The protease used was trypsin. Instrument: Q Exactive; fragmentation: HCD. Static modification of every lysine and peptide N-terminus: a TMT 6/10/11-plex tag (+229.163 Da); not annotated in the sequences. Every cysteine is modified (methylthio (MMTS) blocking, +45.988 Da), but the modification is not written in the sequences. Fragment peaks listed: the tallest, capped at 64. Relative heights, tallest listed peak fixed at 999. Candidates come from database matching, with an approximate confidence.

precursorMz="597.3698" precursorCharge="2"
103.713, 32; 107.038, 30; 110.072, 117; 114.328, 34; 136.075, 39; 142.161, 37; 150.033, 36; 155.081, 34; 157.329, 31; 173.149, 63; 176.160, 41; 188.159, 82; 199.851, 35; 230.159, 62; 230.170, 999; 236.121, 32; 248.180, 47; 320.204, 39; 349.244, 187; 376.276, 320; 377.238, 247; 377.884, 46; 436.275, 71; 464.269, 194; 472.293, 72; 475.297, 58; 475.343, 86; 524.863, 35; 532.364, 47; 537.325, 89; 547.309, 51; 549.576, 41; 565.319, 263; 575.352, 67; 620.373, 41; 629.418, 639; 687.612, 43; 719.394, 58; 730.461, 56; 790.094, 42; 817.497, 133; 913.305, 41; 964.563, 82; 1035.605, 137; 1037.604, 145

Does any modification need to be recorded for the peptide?
No, none to report.

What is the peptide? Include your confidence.
#1 FSTPGVK (prob. 99%)

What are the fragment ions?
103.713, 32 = unknown; 107.038, 30 = unknown; 110.072, 117 = unknown; 114.328, 34 = unknown; 136.075, 39 = unknown; 142.161, 37 = unknown; 150.033, 36 = unknown; 155.081, 34 = internal PG; 157.329, 31 = unknown; 173.149, 63 = unknown; 176.160, 41 = unknown; 188.159, 82 = unknown; 199.851, 35 = unknown; 230.159, 62 = unknown; 230.170, 999 = intact tag; 236.121, 32 = unknown; 248.180, 47 = unknown; 320.204, 39 = unknown; 349.244, 187 = a1; 376.276, 320 = y1; 377.238, 247 = b1; 377.884, 46 = unknown; 436.275, 71 = a2; 464.269, 194 = b2; 472.293, 72 = unknown; 475.297, 58 = unknown; 475.343, 86 = y2; 524.863, 35 = unknown; 532.364, 47 = y3; 537.325, 89 = a3; 547.309, 51 = b3-H2O; 549.576, 41 = unknown; 565.319, 263 = b3; 575.352, 67 = unknown; 620.373, 41 = unknown; 629.418, 639 = y4; 687.612, 43 = unknown; 719.394, 58 = b5; 730.461, 56 = y5; 790.094, 42 = unknown; 817.497, 133 = y6; 913.305, 41 = unknown; 964.563, 82 = unknown; 1035.605, 137 = unknown; 1037.604, 145 = unknown

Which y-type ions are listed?
y1, y2, y3, y4, y5 and y6.

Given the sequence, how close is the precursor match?
Calculation gives m/z 597.3684, hence an error of +2.4 ppm.

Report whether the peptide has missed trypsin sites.
No missed cleavages.

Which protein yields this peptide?
AHNAK nucleoprotein (G1U7K4), residues 337 to 343; number of other genes with the same peptide: 1.